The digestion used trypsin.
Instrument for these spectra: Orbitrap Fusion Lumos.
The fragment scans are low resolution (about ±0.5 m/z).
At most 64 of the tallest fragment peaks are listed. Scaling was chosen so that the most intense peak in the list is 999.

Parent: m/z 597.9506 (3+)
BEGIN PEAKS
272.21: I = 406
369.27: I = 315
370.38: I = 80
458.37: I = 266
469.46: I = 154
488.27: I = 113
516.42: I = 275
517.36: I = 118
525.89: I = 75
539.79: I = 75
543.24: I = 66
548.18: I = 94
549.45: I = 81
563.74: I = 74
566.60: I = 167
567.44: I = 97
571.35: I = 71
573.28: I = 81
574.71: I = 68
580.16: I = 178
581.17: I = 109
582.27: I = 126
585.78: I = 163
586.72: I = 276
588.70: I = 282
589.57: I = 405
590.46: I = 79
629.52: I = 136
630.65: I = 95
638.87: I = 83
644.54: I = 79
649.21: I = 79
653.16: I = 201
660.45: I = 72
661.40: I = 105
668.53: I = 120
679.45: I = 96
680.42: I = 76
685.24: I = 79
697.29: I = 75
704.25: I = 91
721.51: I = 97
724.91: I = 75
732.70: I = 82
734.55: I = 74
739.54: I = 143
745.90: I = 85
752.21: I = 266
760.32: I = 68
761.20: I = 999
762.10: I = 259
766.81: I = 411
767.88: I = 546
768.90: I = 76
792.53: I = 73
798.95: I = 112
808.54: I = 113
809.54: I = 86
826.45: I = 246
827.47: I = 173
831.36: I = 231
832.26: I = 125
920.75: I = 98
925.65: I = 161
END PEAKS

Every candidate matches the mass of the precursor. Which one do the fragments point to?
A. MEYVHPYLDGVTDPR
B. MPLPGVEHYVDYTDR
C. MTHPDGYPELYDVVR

Chosen: A (MEYVHPYLDGVTDPR). Number of matched b and y ions: 14 for A, 5 for B and 9 for C.

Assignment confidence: near certain
Fragment ions:
272.21 → y2
488.27 → y4
766.81 → y13^2+
831.36 → y14^2+
660.45 → b5
574.71 → b9^2+
653.16 → b11^2+
761.20 → b13^2+